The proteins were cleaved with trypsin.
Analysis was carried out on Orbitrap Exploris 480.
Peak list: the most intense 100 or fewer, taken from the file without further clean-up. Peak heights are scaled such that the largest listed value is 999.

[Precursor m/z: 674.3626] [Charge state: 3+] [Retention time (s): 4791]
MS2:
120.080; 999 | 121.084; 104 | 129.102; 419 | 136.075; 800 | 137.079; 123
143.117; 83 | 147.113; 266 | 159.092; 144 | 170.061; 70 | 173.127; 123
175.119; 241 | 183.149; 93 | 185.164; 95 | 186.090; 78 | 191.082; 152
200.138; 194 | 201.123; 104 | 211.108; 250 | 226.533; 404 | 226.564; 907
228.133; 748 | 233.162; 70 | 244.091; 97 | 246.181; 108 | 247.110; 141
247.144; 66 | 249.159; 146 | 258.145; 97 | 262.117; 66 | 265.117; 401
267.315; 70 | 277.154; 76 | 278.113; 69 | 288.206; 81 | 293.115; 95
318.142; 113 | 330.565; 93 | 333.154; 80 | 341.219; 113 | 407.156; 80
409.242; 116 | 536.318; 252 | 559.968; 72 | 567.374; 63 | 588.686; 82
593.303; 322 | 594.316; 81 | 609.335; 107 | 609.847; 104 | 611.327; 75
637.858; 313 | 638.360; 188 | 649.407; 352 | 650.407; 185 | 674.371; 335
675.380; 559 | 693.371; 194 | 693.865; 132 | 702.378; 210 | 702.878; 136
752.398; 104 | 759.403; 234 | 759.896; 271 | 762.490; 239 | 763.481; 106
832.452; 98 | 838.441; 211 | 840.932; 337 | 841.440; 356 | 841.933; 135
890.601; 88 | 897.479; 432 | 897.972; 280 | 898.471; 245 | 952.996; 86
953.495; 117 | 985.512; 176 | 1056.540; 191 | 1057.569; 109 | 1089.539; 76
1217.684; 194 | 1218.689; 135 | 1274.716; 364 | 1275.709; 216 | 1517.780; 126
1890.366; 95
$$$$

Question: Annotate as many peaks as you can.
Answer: y1 +R 175.119 | y2 +L 288.206 | y4 +TF 536.318 | y5 +I 649.407 | y6 +I 762.490 | y10 1217.684 | y11 +G 1274.716 | y11^2 637.858 | y12^2 +E 702.378 | y13 +N 1517.780 | y13^2 759.403 | y14^2 +Y 840.932 | y15^2 +L 897.479 | b2 +VQ 228.133 | b3 +L 341.219 | y12-H2O^2 693.371 | y16-NH3^2 952.996 | b2-NH3 211.108 | a2 200.138 | NE internal 244.091 | LY-CO internal 249.159 | LY internal 277.154 | YN internal 278.113 | YNE internal 407.156 | imm. F 120.080 | imm. Y 136.075 | imm. F isotope 121.084 | imm. Y isotope 137.079 | y11^2 isotope 638.360 | y5 isotope 650.407 | y12^2 isotope 702.878 | y14^2 isotope 841.440 | y16-NH3^2 isotope 953.495 | y10 isotope 1218.689 | y11 isotope 1275.709

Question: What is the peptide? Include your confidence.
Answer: VQLYNEGPDDKIITFLR, probability 99%

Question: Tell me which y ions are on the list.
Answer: y1, y2, y4, y5, y6, y10, y11, y12, y13, y14 and y15.

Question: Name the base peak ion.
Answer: m/z: 120.080 | Ion: imm. F | Description: the immonium ion of phenylalanine

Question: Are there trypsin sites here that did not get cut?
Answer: 1, on the C-terminal side of K11.